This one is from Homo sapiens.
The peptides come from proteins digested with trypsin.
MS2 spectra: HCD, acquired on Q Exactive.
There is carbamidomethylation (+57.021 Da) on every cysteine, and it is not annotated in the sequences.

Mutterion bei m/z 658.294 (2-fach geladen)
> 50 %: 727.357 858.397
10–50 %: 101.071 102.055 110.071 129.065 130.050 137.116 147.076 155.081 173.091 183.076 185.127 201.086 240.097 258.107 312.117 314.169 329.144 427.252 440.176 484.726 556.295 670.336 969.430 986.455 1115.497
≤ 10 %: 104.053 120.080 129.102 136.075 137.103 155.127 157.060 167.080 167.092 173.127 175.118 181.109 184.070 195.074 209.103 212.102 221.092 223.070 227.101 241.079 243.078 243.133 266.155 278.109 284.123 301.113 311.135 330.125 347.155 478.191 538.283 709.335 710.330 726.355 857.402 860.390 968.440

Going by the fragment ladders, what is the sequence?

The precursor at m/z 658.294 with charge 2+ has a neutral mass of 1314.573 Da.

Series: y; read from: C-terminus; start: water plus a proton (19.018):
y1 185.127: +166.109 = R(+10.01)
y2 314.169: +129.042 = E
y3 427.252: +113.083 = L/I
y4 556.295: +129.043 = E
y5 670.336: +114.041 = N
y6 727.357: +57.021 = G
y7 858.397: +131.040 = M
y8 986.455: +128.058 = Q
y9 1115.497: +129.042 = E
Final y -> MH+: 200.08 = a gap (could be A + E, in either order)

Series: b; read from: N-terminus; start: a proton (1.007):
b2 201.086: +200.079 = a gap (could be A + E, in either order)
b3 330.125: +129.039 = E

Reading, N- to C-terminus: [200.079]EQMGNELER[Label:13C(6)15N(4)] (unresolved stretches are given as masses). Each L may be isoleucine.

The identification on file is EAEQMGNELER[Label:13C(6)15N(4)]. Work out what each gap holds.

200.079 = EA (calculated 200.080)
The peptide's calculated mass is 1314.575 Da.

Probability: 0.99
Annotation: {"y6": 727.357, "y7": 858.397, "a1": 102.055, "y1": 185.127, "b2-H2O": 183.076, "internal EQ-H2O": 240.097, "a2": 173.091, "b2": 201.086, "b3-H2O": 312.117, "y8": 986.455, "y3": 427.252, "internal EQ": 258.107, "immonium Q": 101.071, "y8-NH3": 969.430, "y2": 314.169, "internal AEQ": 329.144, "y5": 670.336, "b4-H2O": 440.176, "y4": 556.295, "y9": 1115.497, "y8-H2O 2+": 484.726, "immonium M": 104.053, "y6-NH3": 710.330, "b3": 330.125, "y4-H2O": 538.283, "y8-H2O": 968.440, "internal GNE": 301.113, "internal EL": 243.133, "internal AEQ-H2O": 311.135}